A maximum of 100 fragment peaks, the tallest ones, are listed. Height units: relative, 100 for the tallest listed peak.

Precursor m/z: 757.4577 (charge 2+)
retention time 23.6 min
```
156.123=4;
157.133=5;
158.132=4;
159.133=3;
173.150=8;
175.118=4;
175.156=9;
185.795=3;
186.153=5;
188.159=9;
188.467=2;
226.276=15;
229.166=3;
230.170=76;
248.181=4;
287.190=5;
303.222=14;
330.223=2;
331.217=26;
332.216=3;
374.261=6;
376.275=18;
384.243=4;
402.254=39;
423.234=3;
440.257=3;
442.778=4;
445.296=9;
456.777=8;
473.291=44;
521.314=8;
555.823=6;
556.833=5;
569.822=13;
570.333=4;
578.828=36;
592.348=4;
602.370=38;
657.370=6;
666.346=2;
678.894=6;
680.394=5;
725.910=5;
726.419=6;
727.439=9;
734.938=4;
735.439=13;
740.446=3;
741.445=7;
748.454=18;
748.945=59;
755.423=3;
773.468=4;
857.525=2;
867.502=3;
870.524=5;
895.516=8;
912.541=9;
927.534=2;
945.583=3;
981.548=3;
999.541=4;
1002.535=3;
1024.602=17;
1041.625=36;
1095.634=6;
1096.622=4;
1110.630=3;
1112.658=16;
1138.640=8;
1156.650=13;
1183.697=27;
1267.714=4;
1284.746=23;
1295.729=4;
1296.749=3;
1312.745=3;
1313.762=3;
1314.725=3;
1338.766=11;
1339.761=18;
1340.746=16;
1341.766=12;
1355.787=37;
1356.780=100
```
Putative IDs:
1. [TMT6plex]-TAAPSVRPEK[TMT6plex]	high
Mods: a TMT 6/10/11-plex tag on the N-terminus and a TMT 6/10/11-plex tag on K10 | Molecular formula: C61[13C]8H118N16[15N]2O19 | Calculated mass: 1512.9030 Da | Precursor mass error: -1.4 ppm | Backbone bonds with an ion: 6 of 9 | From protein: Ribosome biogenesis protein BOP1 (BOP1, Q14137) | Residues: 10-19 | Protein's organism: Homo sapiens | Neutral mass: 1512.901 Da | Order taken from the database: P4-S5, V6-R7, P8-E9
Peak annotations:
230.170,whole tag
748.945,p-NH3²⁺
473.291,b_3
402.254,b_2
602.370,y_3
1041.625,y_7
1183.697,y_9
331.217,b_1
376.275,y_1
748.454,p-H2O²⁺
1024.602,y_7-NH3
1112.658,y_8
303.222,a_1
569.822,b_9²⁺
445.296,a_3
912.541,b_7
1138.640,b_9
456.777,b_7²⁺
521.314,y_7²⁺
895.516,b_7-NH3
741.445,y_4-NH3
374.261,a_2
1095.634,y_8-NH3
657.370,b_5
556.833,y_8²⁺
592.348,y_9²⁺
384.243,b_2-H2O

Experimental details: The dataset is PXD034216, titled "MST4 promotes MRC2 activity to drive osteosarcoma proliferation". In terms of species, the sample is from Homo sapiens. Experimental condition: strain: SaOS-2; material: osteosarcoma cells; tmt mix: MST4 overexpression and empty vector control, three replicates each. Digestion: trypsin. The peptide ions were fragmented by HCD; the mass spectrometer was Orbitrap Fusion.